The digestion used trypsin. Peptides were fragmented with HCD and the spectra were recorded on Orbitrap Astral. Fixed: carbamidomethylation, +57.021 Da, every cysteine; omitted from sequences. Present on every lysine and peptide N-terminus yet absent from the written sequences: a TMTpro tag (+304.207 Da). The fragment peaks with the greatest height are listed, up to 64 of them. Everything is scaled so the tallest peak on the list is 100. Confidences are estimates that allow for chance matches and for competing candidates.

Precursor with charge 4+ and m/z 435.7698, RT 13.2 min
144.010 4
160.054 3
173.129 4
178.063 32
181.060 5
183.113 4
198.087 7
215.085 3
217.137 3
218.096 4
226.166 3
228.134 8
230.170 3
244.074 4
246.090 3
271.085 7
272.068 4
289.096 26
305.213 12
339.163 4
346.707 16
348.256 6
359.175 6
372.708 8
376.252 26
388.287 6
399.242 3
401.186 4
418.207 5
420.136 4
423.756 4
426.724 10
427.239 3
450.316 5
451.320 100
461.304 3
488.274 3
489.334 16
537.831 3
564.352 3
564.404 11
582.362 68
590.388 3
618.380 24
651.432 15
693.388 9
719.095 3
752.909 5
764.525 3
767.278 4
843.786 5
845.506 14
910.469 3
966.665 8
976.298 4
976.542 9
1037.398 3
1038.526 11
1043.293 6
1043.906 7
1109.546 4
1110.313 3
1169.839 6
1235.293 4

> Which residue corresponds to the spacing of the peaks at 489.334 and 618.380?
The gap amounts to 129.046; the matching residue is glutamate (E) at residue mass 129.043.

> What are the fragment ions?
* 451.320 = y1
* 226.166 = y1^2
* 564.404 = y2
* 651.432 = y3
* 764.525 = y4
* 376.252 = b1
* 489.334 = b2
* 618.380 = b3
* 845.506 = b5
* 976.542 = b6
* 348.256 = a1
* 590.388 = a3
* 359.175 = int. LNM
* 305.213 = tag ion

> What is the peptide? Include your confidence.
ALELNMLSLK
Confidence: 99%

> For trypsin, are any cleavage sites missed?
None were missed.